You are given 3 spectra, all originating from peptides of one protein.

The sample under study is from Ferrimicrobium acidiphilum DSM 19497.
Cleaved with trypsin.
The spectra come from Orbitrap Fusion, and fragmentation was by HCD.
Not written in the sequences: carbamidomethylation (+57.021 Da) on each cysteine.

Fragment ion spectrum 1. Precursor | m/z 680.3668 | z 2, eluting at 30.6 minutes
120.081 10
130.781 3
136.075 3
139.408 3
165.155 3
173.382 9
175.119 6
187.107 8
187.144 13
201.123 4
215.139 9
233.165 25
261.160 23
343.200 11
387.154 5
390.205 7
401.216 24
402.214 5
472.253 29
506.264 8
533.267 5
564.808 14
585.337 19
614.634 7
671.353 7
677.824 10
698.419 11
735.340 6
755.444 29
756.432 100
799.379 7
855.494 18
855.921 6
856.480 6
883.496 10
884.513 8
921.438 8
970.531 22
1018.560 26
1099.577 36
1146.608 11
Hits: {"FLESQGLIAPER": 0.99}
What each peak is: imm. F (120.081); y1 (175.119); a2 (233.165); b2 (261.160); b3 (390.205); y3 (401.216); y4 (472.253); y5 (585.337); p-H2O²⁺ (671.353); y6 (698.419); y7 (755.444); y8 (883.496); y9 (970.531); y10 (1099.577)

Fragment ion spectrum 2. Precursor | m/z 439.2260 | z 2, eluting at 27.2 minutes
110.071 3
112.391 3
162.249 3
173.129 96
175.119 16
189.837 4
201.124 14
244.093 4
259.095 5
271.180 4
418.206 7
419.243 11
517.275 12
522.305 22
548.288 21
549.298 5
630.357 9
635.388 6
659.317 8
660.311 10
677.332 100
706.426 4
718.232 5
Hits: {"SIEEMIR": 0.98}
What each peak is: a2 (173.129); y1 (175.119); b2 (201.124); int. EE (259.095); y2-NH3 (271.180); y3 (419.243); y4 (548.288); y5-H2O (659.317); y5-NH3 (660.311); y5 (677.332)

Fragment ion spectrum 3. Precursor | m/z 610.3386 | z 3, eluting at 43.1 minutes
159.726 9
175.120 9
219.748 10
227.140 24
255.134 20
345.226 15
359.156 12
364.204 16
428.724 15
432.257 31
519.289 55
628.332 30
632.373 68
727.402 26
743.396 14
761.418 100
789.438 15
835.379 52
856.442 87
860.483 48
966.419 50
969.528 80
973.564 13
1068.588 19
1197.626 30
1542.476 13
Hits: {"KAADELVELVELSSGLR": 0.99}
What each peak is: y1 (175.120); y3 (345.226); b7²⁺ (364.204); b8²⁺ (428.724); y4 (432.257); y5 (519.289); b6 (628.332); y6 (632.373); b7 (727.402); y7-H2O (743.396); y7 (761.418); b8 (856.442); y8 (860.483); b9 (969.528); y9 (973.564); b10 (1068.588); b11 (1197.626)

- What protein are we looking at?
  MerR family regulatory protein (FEAC_03430, A0A0D8FXU3).

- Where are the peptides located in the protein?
  FLESQGLIAPER (19-30), SIEEMIR (119-125), KAADELVELVELSSGLR (196-212).

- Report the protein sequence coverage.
  Coverage: 36 of 232 residues, 16%.